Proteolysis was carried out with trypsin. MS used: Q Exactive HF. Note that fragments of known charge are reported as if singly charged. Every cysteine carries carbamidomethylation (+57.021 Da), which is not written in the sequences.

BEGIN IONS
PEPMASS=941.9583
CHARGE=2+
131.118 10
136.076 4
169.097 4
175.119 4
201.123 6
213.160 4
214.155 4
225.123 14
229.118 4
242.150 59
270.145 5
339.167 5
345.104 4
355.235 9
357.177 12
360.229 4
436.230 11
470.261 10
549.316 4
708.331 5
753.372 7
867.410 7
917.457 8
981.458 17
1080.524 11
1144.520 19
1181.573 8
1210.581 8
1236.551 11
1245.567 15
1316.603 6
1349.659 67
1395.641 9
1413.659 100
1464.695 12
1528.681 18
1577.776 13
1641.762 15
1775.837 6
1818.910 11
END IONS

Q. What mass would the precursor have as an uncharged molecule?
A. 1881.902 Da, obtained as 2 × (m/z − 1.00728).

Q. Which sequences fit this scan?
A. IQLDPATYNNGM[Oxidation]IGGFR
Certainty: high

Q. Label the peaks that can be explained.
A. 136.08 [immonium Y], 169.10 [PA internal], 175.12 [y1], 201.12 [LD-CO internal], 214.16 [a2], 225.12 [b2-NH3], 229.12 [LD internal], 242.15 [b2], 270.15 [PAT internal], 355.24 [b3], 357.18 [QLD internal], 436.23 [y4], 470.26 [b4], 549.32 [y5], 753.37 [y7], 867.41 [y8], 917.46 [y9-CH4SO], 981.46 [y9], 1080.52 [y10-CH4SO], 1144.52 [y10], 1181.57 [y11-CH4SO], 1245.57 [y11], 1316.60 [y12], 1349.66 [y13-CH4SO], 1395.64 [y13-H2O], 1413.66 [y13], 1464.70 [y14-CH4SO], 1528.68 [y14], 1577.78 [y15-CH4SO], 1641.76 [y15]

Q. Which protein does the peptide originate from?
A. Mitochondrial phosphate carrier protein (SMACR_04143, A0A8S8ZS97), residues 57 to 73.

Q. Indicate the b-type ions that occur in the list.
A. b2, b3 and b4.